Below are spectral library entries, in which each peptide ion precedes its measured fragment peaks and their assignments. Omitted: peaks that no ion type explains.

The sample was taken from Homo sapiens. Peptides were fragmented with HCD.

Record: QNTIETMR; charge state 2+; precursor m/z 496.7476
158.093/4 (y1-NH3+)
175.120/17 (y1+)
187.145/13 (int(TI-CO))
215.140/4 (int(TI))
225.099/16 (b2-H2O+)
226.083/12 (b2-NH3+)
243.111/7 (b2+)
243.134/2 (int(IE))
289.134/4 (y2-NH3+)
306.160/8 (y2+)
326.147/6 (b3-H2O+)
327.131/17 (b3-NH3+)
390.182/3 (y3-NH3+)
407.209/40 (y3+)
440.215/3 (b4-NH3+)
487.742/77 (prec-H2O++)
518.242/18 (y4-H2O+)
536.252/100 (y4+)
568.274/2 (b5-H2O+)
649.336/33 (y5+)
732.375/3 (y6-H2O+)
750.384/44 (y6+)
847.404/3 (y7-NH3+)
864.424/11 (y7+)
Match confidence: near certain